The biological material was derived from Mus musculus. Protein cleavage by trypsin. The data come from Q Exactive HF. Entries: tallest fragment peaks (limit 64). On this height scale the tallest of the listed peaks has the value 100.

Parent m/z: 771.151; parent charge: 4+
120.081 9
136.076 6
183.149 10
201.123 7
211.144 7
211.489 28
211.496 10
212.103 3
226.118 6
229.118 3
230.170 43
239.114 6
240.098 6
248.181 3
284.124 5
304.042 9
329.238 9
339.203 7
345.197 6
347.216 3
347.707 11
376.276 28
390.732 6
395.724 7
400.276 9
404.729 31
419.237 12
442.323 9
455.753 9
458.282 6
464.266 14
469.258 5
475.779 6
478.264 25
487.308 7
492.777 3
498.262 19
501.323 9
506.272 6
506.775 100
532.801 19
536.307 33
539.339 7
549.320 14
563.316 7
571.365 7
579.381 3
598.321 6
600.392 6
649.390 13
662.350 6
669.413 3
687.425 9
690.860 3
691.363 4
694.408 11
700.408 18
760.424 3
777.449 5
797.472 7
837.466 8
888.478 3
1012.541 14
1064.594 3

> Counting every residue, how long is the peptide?
Number of residues: 24.

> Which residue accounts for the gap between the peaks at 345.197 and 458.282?
The spacing of 113.085 matches leucine or isoleucine (L/I), whose residue mass is 113.084.

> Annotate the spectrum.
y1	376.276
y2	536.307
y3	649.390
y4	777.449
b1	345.197
b2	458.282
b3	571.365
b4	700.408
b5	837.466
b5^2	419.237
b6^2	475.779
b7	1064.594
b7^2	532.801
b8^2	598.321
b10^2	662.350
b11^2	690.860
y4-NH3	760.424
y5-NH3	888.478
internal GGP	212.103
internal GPA	226.118
internal PAD	284.124
internal PLQ	339.203
cleaved tag	230.170
b11^2 13C	691.363

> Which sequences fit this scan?
[TMT6plex]-DIIEHLNMAGGPADTSDPLQQIC[Carbamidomethyl]K[TMT6plex] - near certain

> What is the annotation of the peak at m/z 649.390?
Identity of m/z 649.390: y3 - the last 3 residues (ICK), charge 1+.

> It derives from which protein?
Nuclear pore glycoprotein p62 (Nup62, Q63850), residues 457 to 480.

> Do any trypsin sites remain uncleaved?
Zero missed sites.

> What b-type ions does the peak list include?
b1, b2, b3, b4, b5, b6, b7, b8, b10 and b11.